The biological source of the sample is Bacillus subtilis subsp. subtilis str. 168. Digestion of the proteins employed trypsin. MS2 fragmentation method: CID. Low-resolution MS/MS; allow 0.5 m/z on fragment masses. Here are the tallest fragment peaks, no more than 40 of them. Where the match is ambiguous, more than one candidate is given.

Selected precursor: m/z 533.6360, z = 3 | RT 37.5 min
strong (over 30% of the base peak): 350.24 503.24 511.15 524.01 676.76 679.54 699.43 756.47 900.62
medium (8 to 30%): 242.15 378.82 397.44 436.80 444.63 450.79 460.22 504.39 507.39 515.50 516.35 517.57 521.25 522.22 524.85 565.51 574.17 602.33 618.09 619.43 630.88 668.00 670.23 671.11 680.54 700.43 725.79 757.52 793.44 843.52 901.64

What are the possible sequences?
#1 IKPILDYGPVIENK (0.90)

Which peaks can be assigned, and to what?
503.24 y4 | 602.33 y5 | 699.43 y6 | 350.24 y6++ | 756.47 y7 | 378.82 y7++ | 460.22 y8++ | 630.88 y11++ | 679.54 y12++ | 242.15 b2 | 843.52 b7 | 900.62 b8 | 450.79 b8++ | 565.51 b5 or y10-H2O++ | 504.39 y4 13C | 700.43 y6 13C | 757.52 y7 13C | 901.64 b8 13C

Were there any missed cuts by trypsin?
There are none.

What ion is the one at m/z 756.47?
At m/z 756.47: y7, corresponding to the last 7 residues (GPVIENK), charge 1+.

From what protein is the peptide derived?
Penicillin-binding protein 1A/1B (ponA, P39793), residues 392 to 405.